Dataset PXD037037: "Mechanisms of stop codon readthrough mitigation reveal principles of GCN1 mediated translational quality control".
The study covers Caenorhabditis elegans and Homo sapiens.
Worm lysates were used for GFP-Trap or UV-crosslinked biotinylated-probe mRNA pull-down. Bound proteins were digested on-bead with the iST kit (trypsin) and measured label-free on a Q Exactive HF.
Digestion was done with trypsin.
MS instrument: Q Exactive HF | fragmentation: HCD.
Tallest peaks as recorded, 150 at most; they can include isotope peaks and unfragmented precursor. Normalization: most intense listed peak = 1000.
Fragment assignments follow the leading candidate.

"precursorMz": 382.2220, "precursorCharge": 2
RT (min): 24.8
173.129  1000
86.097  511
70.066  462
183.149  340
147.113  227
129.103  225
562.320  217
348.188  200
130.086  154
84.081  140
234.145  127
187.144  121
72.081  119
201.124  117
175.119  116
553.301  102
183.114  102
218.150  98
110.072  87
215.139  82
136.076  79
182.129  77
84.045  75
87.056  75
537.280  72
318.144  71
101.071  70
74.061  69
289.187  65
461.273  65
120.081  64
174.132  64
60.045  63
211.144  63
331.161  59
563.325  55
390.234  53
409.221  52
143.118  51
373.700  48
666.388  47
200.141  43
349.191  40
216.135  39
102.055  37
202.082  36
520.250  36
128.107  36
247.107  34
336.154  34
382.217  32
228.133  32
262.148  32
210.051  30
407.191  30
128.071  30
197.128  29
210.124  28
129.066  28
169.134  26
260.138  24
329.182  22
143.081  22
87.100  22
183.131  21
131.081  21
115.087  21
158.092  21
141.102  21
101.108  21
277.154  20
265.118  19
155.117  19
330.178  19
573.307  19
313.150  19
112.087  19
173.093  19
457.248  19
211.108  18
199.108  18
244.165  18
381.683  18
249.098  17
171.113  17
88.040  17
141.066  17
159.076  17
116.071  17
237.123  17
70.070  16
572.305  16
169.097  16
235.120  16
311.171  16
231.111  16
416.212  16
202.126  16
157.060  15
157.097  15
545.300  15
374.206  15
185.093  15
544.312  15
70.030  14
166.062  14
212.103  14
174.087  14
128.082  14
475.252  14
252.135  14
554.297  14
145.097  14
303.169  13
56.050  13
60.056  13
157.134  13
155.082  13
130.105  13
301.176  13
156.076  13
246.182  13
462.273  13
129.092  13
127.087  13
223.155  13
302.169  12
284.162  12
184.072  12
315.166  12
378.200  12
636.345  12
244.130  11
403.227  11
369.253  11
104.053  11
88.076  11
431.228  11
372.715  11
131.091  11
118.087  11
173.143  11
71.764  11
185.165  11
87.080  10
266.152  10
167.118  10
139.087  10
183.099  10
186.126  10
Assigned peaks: 86.097 immonium L/I; 70.066 immonium P; 183.149 a2; 147.113 y1; 129.103 y1-H2O; 130.086 y1-NH3; 84.081 immonium K-NH3; 201.124 y2-NH3; 553.301 y5; 218.150 y2; 136.076 immonium Y; 318.144 internal YTA-H2O; 74.061 immonium T; 289.187 y3; 211.144 b2; 390.234 y4; 666.388 y6; 200.141 y2-H2O; 336.154 internal YTA; 407.191 internal YTAA; 87.100 immonium L/I iso1; 101.108 immonium K; 277.154 y5 2+; 457.248 b4-H2O; 202.126 y2-NH3 iso1; 374.206 b3; 475.252 b4; 130.105 y1-H2O iso1; 378.200 internal IYT; 244.130 internal TAA; 131.091 y1-NH3 iso1
Suggested sequence: PIYTAAK
Confidence: 90%
Alternatives: nothing close
Chemical formula: C36H58N8O10; Calculated monoisotopic mass: 762.4276 Da; Mass error: +2.4 ppm; Share of listed intensity explained: 39%; Bonds covered: 6 of 6; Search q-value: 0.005; Protein's organism: Caenorhabditis elegans; Measured neutral mass: 762.429 Da; Order not fixed by the main ion series: none